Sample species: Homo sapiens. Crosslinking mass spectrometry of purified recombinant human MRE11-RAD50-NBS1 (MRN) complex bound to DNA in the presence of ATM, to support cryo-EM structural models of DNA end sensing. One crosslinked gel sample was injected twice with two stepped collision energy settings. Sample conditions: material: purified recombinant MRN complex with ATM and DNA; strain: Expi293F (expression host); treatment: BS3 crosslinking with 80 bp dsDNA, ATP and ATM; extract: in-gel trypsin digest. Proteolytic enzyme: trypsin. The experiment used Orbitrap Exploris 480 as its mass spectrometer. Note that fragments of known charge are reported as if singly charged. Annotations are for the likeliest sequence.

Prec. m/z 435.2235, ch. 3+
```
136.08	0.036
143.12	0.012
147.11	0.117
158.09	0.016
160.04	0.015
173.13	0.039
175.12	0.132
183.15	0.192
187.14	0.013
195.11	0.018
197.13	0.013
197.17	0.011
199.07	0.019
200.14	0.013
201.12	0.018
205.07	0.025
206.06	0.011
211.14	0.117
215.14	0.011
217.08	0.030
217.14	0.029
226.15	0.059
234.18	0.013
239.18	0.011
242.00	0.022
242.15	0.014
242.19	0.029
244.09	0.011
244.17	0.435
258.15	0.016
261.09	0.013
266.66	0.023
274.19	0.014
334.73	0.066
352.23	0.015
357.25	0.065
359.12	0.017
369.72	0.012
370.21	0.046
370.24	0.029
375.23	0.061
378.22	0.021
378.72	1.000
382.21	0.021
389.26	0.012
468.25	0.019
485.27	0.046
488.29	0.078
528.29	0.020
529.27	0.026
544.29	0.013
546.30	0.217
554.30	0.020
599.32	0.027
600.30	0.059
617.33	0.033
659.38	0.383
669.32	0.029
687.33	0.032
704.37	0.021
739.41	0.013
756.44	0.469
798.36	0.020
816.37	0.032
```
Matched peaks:
  147.11 y1 +K
  244.17 y2 +P
  357.25 y3 +L
  488.29 y4 +M
  617.33 y5 +E
  704.37 y6 +S
  242.19 b2 +KL
  370.24 b3 +Q
  485.27 b4 +D
  600.30 b5 +D
  687.33 b6 +S
  816.37 b7 +E
  226.15 y2-H2O
  599.32 y5-H2O
  352.23 b3-H2O
  468.25 b4-NH3
  669.32 b6-H2O
  798.36 b7-H2O
  359.12 int. QDD
Peptide matches: {"KLQDDSEMLPK": "99%"}
Monoisotopic mass: 1302.6490 Da | Bonds covered: 9 of 10 | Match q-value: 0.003 | Protein match: Nibrin (NBN, O60934) | Location: 642-652 | Taxon: Homo sapiens | Observed mass: 1302.649 Da | Cleavage: one end was not made by the enzyme | Residues the ladder does not order: K1-L2